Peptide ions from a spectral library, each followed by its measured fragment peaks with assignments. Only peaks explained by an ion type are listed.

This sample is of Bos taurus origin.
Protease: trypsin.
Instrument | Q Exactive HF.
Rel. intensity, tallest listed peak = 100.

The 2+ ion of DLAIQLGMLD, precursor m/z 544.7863
86.097 100 immonium L/I
104.053 16 immonium M
134.045 22 y1
201.123 23 a2
229.118 25 b2
247.129 21 y2
300.155 21 b3
711.407 7 b7
How sure: 0.99

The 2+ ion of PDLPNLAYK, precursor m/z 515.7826
84.081 20 immonium K-NH3
86.097 100 immonium L/I
129.103 34 y1-H2O
130.086 10 y1-NH3
136.076 22 immonium Y
147.112 27 y1
185.091 31 a2
213.087 100 b2
310.175 13 y2
325.187 13 internal LPN
326.170 15 b3
381.216 5 y3
396.225 15 internal PNLA
559.289 8 internal PNLAY
608.338 5 y5
705.393 51 y6
818.477 16 y7
933.500 16 y8
How sure: 0.99

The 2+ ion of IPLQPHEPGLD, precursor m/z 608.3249
84.045 10 immonium E-H2O
86.097 100 immonium L/I
101.071 15 immonium Q
110.071 9 immonium H
134.044 11 y1
155.081 16 internal PG
171.113 8 internal GL
183.149 59 a2
211.143 41 b2
235.117 22 internal PH
247.128 14 y2
268.165 19 internal PGL
304.149 7 y3
339.202 33 internal PLQ
364.162 32 internal PHE
383.192 9 y4-H2O
401.203 80 y4
452.285 10 b4
485.260 39 b9 2+
530.241 8 y5
543.265 9 y10-NH3 2+
551.776 62 y10 2+
599.307 8 parent-H2O 2+
686.398 8 b6
702.353 29 internal PLQPHE
764.353 31 y7
815.436 24 b7
875.389 9 y8-NH3
892.413 9 y8
969.509 14 b9
1005.485 27 y9
1102.533 14 y10
How sure: 0.99